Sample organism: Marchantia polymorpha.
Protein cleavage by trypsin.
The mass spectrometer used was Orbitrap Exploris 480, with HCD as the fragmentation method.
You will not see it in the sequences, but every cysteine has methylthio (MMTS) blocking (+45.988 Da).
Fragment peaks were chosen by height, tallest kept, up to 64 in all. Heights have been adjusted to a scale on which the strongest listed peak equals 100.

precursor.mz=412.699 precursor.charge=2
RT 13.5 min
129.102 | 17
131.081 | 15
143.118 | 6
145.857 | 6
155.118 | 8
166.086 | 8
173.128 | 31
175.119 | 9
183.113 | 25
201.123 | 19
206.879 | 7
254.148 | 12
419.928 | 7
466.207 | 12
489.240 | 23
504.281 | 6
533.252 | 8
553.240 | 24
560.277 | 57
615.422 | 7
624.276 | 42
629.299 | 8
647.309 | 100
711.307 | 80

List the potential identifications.
ISASGM(ox)SR
Estimated confidence: firm, 99%

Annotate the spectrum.
647.309  y7-CH4SO+
711.307  y7+
560.277  y6-CH4SO+
624.276  y6+
173.128  a2+
183.113  b2-H2O+
553.240  y5+
489.240  y5-CH4SO+
201.123  b2+
254.148  b3-H2O+
466.207  y4+
175.119  y1+

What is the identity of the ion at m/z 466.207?
The signal at m/z 466.207 corresponds to y4+, namely the last 4 residues (GMSR), charge 1+.

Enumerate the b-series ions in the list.
b2.

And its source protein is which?
non-specific serine/threonine protein kinase (AXG93_2587s1380, A0A176WSA1), residues 258 to 265.